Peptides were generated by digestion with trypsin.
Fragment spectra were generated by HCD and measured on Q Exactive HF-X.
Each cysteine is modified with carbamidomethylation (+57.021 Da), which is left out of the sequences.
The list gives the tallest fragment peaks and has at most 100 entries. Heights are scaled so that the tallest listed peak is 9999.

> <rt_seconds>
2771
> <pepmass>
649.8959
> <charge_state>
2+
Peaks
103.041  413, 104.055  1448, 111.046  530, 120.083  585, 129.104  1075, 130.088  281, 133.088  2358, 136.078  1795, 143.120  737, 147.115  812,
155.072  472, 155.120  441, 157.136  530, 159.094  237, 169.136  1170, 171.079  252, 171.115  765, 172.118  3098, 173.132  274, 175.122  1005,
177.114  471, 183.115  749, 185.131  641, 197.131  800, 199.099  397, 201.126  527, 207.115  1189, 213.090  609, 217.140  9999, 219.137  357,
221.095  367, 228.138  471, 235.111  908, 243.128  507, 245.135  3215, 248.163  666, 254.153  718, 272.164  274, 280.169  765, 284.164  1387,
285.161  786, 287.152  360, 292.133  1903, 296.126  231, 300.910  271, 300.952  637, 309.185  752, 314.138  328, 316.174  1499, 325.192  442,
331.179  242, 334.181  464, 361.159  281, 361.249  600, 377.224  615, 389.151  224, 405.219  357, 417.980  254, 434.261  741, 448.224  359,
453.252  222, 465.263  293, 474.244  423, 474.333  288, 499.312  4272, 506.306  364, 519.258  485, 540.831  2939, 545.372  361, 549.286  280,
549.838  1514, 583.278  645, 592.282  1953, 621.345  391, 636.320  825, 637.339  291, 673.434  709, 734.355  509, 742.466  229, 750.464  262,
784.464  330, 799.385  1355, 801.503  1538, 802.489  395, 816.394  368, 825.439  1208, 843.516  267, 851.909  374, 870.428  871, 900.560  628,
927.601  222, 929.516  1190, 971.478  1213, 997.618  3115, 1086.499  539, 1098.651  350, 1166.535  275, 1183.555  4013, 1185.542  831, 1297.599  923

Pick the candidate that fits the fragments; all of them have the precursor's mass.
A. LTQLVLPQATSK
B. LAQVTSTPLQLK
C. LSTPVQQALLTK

Choice C, LSTPVQQALLTK. Matched b and y ions: 2 for A, 2 for B and 12 for C.

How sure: 99%
Interpreted peaks:
| m/z | ion |
|---|---|
| 147.115 | y1 +K |
| 248.163 | y2 +T |
| 361.249 | y3 +L |
| 474.333 | y4 +L |
| 545.372 | y5 +A |
| 673.434 | y6 +Q |
| 801.503 | y7 +Q |
| 900.560 | y8 +V |
| 997.618 | y9 +P |
| 499.312 | y9²⁺ |
| 1098.651 | y10 +T |
| 549.838 | y10²⁺ |
| 201.126 | b2 +LS |
| 129.104 | y1-H2O |
| 130.088 | y1-NH3 |
| 784.464 | y7-NH3 |
| 540.831 | y10-H2O²⁺ |
| 183.115 | b2-H2O |
| 284.164 | b3-H2O |
| 173.132 | a2 |
| 325.192 | int. PVQ |
| 453.252 | int. PVQQ |
Probably mixed in: MIAYGLNPDTAYSDMKR (3+, m/z 649.32): y1 175.122, b2 245.135, b3 316.174, y3 434.261, y4 549.286, y5 636.320, y6 799.385, y7 870.428, y8 971.478, y9 1086.499, y10 1183.555, y11 1297.599